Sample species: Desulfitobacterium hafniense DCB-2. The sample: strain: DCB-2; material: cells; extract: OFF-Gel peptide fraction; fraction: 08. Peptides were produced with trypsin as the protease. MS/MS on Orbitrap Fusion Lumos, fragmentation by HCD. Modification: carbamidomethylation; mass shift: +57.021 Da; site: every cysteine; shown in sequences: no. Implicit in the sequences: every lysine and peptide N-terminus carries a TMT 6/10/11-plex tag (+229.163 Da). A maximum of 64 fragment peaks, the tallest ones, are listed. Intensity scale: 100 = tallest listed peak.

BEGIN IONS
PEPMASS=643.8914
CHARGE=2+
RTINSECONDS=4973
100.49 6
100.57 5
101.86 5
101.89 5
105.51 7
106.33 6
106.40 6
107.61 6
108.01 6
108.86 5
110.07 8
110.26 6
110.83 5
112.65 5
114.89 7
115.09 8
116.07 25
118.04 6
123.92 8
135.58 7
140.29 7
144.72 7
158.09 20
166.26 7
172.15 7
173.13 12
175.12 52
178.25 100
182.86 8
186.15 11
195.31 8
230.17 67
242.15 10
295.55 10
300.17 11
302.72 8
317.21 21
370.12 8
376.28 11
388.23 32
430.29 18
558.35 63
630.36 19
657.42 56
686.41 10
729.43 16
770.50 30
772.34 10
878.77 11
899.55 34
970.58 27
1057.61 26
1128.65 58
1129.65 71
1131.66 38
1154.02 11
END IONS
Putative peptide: SLQVIEAAAR, 99%
Formula: C53[13C]4H100N15[15N]O17 | Theoretical neutral mass: 1285.7557 Da | Precursor error: +9.8 ppm | Matched intensity: 44% | Bonds covered: 8 of 9 | Source protein: Agmatinase (Dhaf_0178, B8FZG3) | Protein's organism: Desulfitobacterium hafniense
Fragment annotation: 158.09: y1-NH3, 175.12: y1, 230.17: whole tag, 300.17: y3-NH3, 317.21: b1, 388.23: y4, 430.29: b2, 558.35: b3, 630.36: y6, 657.42: b4, 729.43: y7, 770.50: b5, 899.55: b6, 970.58: b7